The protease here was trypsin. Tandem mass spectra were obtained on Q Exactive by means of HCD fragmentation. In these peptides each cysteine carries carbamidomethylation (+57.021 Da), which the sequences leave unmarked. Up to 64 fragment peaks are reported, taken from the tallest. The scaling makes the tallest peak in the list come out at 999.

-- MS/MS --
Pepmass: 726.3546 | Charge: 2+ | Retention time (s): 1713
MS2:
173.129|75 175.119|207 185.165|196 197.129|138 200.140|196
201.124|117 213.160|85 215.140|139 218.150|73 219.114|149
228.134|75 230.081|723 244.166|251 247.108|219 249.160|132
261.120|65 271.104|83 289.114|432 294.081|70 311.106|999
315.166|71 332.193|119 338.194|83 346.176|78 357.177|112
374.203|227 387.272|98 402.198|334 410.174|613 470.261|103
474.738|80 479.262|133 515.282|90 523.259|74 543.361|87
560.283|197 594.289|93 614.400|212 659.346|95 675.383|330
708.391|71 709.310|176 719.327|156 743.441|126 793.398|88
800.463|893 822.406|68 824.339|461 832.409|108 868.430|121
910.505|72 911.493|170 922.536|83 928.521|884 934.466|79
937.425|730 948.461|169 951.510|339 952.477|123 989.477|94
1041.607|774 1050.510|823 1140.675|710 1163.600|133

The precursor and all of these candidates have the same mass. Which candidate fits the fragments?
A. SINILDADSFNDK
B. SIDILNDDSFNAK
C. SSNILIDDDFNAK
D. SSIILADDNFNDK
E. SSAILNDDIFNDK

C
Series b and y, matched ions: 3 for A, 4 for B, 12 for C, 1 for D and 1 for E.

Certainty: 0.99
Assigned peaks: y2-H2O = 200.140, y2-NH3 = 201.124, y2 = 218.150, a3 = 261.120, b3-H2O = 271.104, b3 = 289.114, y3-NH3 = 315.166, y3 = 332.193, a4 = 374.203, b4 = 402.198, y4 = 479.262, b5 = 515.282, y5 = 594.289, y6 = 709.310, y7 = 824.339, y8 = 937.425, y9 = 1050.510, y10 = 1163.600
Likely co-fragmented peptide: YM(ox)VLQGEAGVVIR, 2+, precursor 725.89. Ions: y1 = 175.119, b2 = 311.106, y3 = 387.272, b3 = 410.174, b4 = 523.259, y5 = 543.361, y6 = 614.400, y7 = 743.441, y8 = 800.463, y9 = 928.521, y10 = 1041.607, y11 = 1140.675